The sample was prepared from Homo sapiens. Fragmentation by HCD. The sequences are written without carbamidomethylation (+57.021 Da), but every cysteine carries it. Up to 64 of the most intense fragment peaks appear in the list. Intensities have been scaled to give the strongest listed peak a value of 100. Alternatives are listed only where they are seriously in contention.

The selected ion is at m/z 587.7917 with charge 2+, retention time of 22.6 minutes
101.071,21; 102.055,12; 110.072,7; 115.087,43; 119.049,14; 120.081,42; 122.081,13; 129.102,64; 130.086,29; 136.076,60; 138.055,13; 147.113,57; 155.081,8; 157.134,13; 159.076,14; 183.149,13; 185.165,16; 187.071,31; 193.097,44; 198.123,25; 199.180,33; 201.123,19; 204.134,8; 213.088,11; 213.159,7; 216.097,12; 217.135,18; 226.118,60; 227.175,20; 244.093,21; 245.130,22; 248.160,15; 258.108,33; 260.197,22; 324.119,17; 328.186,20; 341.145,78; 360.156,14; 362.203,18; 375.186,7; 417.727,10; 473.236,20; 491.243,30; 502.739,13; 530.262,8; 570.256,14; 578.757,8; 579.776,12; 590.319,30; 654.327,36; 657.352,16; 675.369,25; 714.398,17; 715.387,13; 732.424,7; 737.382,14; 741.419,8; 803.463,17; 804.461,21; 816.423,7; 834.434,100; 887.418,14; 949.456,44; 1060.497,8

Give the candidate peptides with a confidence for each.
PQDPFVENTK, probability 99%

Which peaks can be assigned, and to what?
Imm-Q = 101.071, Imm-E = 102.055, Imm-F = 120.081, y1-H2O = 129.102, y1-NH3 = 130.086, y1 = 147.113, a2 = 198.123, DP internal = 213.088, NT internal = 216.097, PF-CO internal = 217.135, b2 = 226.118, QD internal = 244.093, PF internal = 245.130, y2 = 248.160, b3-NH3 = 324.119, b3 = 341.145, DPF internal = 360.156, y3 = 362.203, y4-H2O = 473.236, y4 = 491.243, y9-H2O(2+) = 530.262, y5 = 590.319, y6 = 737.382, y7-H2O = 816.423, y7 = 834.434, y8 = 949.456, y9-NH3 = 1060.497

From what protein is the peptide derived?
Cytochrome P450 3A4 (CYP3A4, P08684), residues 199 to 208; it is shared, with other genes numbering 1.

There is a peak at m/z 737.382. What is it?
That peak, m/z 737.382, is y6: the last 6 residues (FVENTK), charge 1+.

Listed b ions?
b2 and b3.

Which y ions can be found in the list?
y1, y2, y3, y4, y5, y6, y7 and y8.